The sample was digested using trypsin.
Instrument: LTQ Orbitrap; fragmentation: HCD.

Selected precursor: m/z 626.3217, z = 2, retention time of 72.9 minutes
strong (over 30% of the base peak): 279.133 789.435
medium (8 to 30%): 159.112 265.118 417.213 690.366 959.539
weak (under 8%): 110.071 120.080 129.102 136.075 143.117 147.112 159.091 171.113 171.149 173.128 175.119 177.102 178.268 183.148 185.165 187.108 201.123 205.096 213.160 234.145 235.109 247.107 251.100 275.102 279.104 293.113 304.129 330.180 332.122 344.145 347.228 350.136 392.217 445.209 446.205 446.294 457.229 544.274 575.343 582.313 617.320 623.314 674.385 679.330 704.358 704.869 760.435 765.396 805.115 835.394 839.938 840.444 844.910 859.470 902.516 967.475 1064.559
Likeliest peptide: EYGLVDEVLSK (prob. 0.90)
PTMs: none
Elemental formula: C56H90N12O20
Monoisotopic mass: 1250.6394 Da
Mass error: -8.5 ppm
Bond coverage: 9 of 10
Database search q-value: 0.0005
Annotated peaks:
129.10  y1-H2O
136.08  Y immonium
147.11  y1
234.15  y2
265.12  a2
275.10  b2-H2O
293.11  b2
332.12  b3-H2O
344.15  internal-VDE
347.23  y3
350.14  b3
445.21  b4-H2O
446.29  y4
457.23  internal-LVDE
544.27  b5-H2O
575.34  y5
617.32  precursor-H2O²⁺
690.37  y6
789.44  y7
902.52  y8
959.54  y9